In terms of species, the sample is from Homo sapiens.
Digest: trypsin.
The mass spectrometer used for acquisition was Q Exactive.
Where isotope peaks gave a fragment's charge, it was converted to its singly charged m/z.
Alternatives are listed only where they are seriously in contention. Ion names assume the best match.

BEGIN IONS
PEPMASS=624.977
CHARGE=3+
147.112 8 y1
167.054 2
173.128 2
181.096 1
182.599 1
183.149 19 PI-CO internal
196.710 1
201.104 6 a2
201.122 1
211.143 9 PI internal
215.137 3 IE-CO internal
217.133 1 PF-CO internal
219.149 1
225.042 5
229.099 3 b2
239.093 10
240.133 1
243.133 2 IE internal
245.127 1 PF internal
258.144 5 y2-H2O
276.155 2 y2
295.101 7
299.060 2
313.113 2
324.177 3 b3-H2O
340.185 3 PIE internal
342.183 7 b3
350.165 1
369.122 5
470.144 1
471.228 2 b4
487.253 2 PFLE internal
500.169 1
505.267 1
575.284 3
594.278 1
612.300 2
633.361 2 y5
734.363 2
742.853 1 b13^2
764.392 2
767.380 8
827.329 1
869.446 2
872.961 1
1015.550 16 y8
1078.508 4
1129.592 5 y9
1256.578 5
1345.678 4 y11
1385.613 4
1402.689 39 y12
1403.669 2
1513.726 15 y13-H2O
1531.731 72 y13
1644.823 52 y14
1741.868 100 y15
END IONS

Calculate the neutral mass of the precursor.
That works out to 1871.909 Da: (m/z − 1.00728) × 3.

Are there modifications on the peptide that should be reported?
No.

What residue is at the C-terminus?
Lysine, symbol K.

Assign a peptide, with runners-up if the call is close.
MPIEGSENPERPFLEK (prob. 0.99)

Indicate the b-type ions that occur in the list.
b2, b3, b4 and b13.

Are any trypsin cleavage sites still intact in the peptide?
Zero.

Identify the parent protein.
Cyclin-T1 (CCNT1, O60563), residues 439 to 454.